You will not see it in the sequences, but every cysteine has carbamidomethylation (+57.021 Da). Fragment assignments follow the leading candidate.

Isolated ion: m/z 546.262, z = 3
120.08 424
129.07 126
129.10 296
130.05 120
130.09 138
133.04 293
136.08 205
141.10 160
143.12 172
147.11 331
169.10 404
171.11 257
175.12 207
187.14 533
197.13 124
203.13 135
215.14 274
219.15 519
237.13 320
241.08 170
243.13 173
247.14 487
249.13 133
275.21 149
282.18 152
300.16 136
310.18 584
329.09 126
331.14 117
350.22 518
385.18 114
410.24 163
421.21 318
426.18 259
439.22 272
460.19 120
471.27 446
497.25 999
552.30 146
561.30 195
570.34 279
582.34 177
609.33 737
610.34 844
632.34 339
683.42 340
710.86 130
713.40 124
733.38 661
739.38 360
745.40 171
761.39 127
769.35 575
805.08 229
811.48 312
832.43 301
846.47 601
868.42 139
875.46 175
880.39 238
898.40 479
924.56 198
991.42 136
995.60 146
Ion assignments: 147.11 (y1), 310.18 (y2), 439.22 (y3), 552.30 (y4), 609.33 (y5), 769.35 (y6), 385.18 (y6^2), 898.40 (y7), 237.13 (b2), 350.22 (b3), 497.25 (b4), 249.13 (b4^2), 610.34 (b5), 739.38 (b6), 868.42 (b7), 129.10 (y1-18), 130.09 (y1-17), 421.21 (y3-18), 880.39 (y7-18), 582.34 (a5), 300.16 (GLE internal), 331.14 (CGL internal), 460.19 (ECGL internal), 133.04 (immonium C(cam)), 136.08 (immonium Y)
Ranking:
* VHIM(+15.99)LEECGLEYK - 99%
PTMs: oxidation on M4
Molecular formula: C71H113N17O23S2
Monoisotopic mass: 1635.7637 Da
Cleavages seen: 11 of 12
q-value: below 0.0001
Protein match: Glutathione S-transferase (H16_A1090, Q0KCP0)
Residues whose order the peaks leave open: V1-H2
Likely co-fragmented peptide: VFLTASVEAR/2 at m/z 546.81, with 175.12 (y1), 247.14 (b2), 561.30 (y5), 632.34 (y6), 733.38 (y7), 846.47 (y8)

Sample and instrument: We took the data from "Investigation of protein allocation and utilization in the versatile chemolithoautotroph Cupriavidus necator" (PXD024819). In terms of species, the sample is from Cupriavidus necator H16. The sample: strain: H16 (DSM 428); genome: GCA_000009285.2; material: whole cells; setting: chemostat steady state; medium: minimal medium, ammonium limitation (fructose carbon source); dilution rate: 0.25 per hour. The proteins were cleaved with trypsin. Precursors were fragmented using HCD; instrument: Q Exactive HF.